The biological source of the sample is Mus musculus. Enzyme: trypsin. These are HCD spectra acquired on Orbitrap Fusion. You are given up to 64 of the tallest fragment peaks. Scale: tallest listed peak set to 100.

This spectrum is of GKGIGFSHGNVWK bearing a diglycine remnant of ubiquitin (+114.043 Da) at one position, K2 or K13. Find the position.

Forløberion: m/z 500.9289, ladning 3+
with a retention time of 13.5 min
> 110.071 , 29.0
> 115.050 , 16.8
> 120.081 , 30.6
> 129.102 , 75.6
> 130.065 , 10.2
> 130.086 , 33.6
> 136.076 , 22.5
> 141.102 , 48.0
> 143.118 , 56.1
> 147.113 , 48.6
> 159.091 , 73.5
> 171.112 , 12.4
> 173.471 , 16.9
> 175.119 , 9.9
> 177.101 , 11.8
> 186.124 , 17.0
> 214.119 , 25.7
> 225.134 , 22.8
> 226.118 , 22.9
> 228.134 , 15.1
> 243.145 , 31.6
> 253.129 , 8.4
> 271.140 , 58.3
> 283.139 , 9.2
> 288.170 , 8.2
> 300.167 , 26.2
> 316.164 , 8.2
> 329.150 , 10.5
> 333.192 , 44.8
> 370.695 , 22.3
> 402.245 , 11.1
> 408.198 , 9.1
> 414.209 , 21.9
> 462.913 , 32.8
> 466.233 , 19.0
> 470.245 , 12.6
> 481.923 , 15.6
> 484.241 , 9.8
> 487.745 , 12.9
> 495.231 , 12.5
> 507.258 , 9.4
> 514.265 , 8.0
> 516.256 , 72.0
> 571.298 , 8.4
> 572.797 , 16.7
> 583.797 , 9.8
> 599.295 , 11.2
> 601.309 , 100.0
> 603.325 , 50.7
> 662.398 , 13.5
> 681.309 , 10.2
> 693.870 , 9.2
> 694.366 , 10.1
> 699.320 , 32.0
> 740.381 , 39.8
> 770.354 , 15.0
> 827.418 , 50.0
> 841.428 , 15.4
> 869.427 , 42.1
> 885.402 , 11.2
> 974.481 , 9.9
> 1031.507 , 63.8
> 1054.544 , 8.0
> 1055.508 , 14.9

The peptide is GK(gg)GIGFSHGNVWK, with the modification on K2. The ions y9++ at 516.256, y11++ at 601.309 and y9 at 1031.507 fit K2 and not K13.

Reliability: 99%
Marked peaks: 110.071 = immonium H | 120.081 = immonium F | 129.102 = y1-H2O | 130.086 = y1-NH3 | 143.118 = internal-GI-CO | 147.113 = y1 | 159.091 = immonium W | 171.112 = internal-GI | 186.124 = internal-NV-CO | 214.119 = internal-NV | 228.134 = internal-GIG | 271.140 = internal-GNV | 283.139 = b2-NH3 | 300.167 = b2 | 316.164 = y2-NH3 | 333.192 = y2 | 370.695 = y6++ | 408.198 = internal-HGNV | 414.209 = y7++ | 481.923 = y12+++ | 487.745 = y8++ | 516.256 = y9++ | 572.797 = y10++ | 601.309 = y11++ | 603.325 = y5 | 740.381 = y6 | 827.418 = y7 | 974.481 = y8 | 1031.507 = y9